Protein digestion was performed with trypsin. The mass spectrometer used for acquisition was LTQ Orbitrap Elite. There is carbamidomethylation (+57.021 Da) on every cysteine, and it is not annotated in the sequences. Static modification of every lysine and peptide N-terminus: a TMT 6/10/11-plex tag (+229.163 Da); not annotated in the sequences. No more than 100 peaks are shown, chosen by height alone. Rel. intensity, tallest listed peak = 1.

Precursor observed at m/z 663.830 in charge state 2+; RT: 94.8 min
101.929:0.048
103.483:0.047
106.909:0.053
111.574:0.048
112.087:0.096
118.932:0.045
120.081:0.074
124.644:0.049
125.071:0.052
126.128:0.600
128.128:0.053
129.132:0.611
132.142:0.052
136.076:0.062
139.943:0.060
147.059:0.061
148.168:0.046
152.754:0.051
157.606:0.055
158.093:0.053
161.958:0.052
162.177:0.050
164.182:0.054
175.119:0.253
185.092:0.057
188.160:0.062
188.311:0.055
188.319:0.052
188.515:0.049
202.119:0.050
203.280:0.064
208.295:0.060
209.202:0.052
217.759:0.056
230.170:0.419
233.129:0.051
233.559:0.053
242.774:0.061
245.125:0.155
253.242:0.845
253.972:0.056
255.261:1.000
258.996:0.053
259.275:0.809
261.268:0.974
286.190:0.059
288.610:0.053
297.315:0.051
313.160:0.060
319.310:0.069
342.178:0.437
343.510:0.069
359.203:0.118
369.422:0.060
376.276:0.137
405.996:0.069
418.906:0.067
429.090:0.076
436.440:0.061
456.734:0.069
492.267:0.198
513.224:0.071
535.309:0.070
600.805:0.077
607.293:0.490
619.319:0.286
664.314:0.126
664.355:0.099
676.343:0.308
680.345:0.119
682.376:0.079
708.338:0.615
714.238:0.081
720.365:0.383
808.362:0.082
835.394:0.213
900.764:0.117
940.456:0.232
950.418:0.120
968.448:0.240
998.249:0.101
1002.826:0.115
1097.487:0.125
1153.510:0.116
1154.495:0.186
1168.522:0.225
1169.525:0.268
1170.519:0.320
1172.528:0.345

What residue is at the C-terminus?
Arginine, i.e. R.

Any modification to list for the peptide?
None.

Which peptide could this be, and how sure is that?
1) FDDTPYPSR - firm, 99%

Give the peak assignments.
112.09 [Imm-R-NH3] | 120.08 [Imm-F] | 126.13 [tag reporter] | 128.13 [tag reporter] | 129.13 [tag reporter] | 136.08 [Imm-Y] | 158.09 [y1-NH3] | 175.12 [y1] | 230.17 [whole tag] | 245.13 [y2-NH3] | 342.18 [y3-NH3] | 359.20 [y3] | 492.27 [b2] | 607.29 [b3] | 619.32 [y5] | 680.35 [a4] | 708.34 [b4] | 720.37 [y6] | 835.39 [y7] | 940.46 [a6] | 950.42 [y8] | 968.45 [b6]

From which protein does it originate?
Uncharacterized protein (MGAL_10B058579, A0A8B6CFP2), residues 473 to 481.

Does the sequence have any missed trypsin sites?
No missed sites.

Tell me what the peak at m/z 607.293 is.
m/z 607.293 corresponds to b3, i.e. the first 3 residues (FDD), charge 1+.

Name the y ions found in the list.
y1, y3, y5, y6, y7 and y8.